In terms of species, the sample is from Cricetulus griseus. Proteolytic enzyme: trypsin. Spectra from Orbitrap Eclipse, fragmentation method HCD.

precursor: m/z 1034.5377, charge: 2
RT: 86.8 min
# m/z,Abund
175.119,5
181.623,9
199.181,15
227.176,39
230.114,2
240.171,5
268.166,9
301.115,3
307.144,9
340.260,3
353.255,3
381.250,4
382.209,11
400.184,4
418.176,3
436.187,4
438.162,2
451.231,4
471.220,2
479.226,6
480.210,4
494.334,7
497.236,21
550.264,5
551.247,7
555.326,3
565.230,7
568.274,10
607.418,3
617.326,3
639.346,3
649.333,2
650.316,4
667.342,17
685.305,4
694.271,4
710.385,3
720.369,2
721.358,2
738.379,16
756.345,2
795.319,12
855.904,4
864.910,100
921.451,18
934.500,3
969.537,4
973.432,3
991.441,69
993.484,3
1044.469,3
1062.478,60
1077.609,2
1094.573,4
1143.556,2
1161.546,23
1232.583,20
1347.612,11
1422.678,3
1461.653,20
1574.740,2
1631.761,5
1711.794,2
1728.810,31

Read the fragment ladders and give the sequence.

A precursor at m/z 1034.5377 with charge 2+ means a neutral mass of 2067.061 Da.

y series (read from the C-terminus; start 19.018, water plus a proton):
y2 307.144: +288.126 = tentatively C(+57.02) + K, order unknown
y3 436.187: +129.043 = E
y4 565.230: +129.043 = E
y5 694.271: +129.041 = E
y6 795.319: +101.048 = T
y8 991.441: +196.122 = tentatively P + V, order unknown
y9 1062.478: +71.037 = A
y10 1161.546: +99.068 = V
y11 1232.583: +71.037 = A
y12 1347.612: +115.029 = D
y13 1461.653: +114.041 = N
y14 1574.740: +113.087 = L/I
y15 1631.761: +57.021 = G
y16 1728.810: +97.049 = P
Remaining mass between the last y ion and MH+: 339.26 = an unresolved gap

b ions: N-terminus first, starting mass one proton (1.007):
b2 227.176: +226.169 = possibly L/I + L/I
b3 340.260: +113.084 = L/I
b5 494.334: +154.074 = tentatively G + P, order unknown
b6 607.418: +113.084 = L/I

Reading, N- to C-terminus: [226.169]LPGLNDAVA[196.122]TEEE[288.126] (unresolved stretches are given as masses). I and L are not distinguished.

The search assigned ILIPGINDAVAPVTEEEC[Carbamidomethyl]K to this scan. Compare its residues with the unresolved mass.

Gap 226.169 -> IL (226.168)
Gap 196.122 -> PV (196.121)
Gap 288.126 -> C[Carbamidomethyl]K (288.126)
The peptide's calculated mass is 2067.056 Da.

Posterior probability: 99%
Peak assignments: {"307.14": "y2", "436.19": "y3", "565.23": "y4", "694.27": "y5", "795.32": "y6", "991.44": "y8", "1062.48": "y9", "1161.55": "y10", "1232.58": "y11", "1347.61": "y12", "1461.65": "y13", "1574.74": "y14", "1631.76": "y15", "1728.81": "y16", "864.91": "y16²⁺", "921.45": "y17²⁺", "227.18": "b2", "340.26": "b3", "494.33": "b5", "607.42": "b6", "418.18": "y3-H2O", "973.43": "y8-H2O", "1044.47": "y9-H2O", "1711.79": "y16-NH3", "855.90": "y16-H2O²⁺", "199.18": "a2", "268.17": "internal IPG", "301.12": "internal NDA", "381.25": "internal LIPG", "382.21": "internal PGIN", "400.18": "internal GIND", "497.24": "internal PGIND", "568.27": "internal PGINDA", "685.31": "internal PVTEEE"}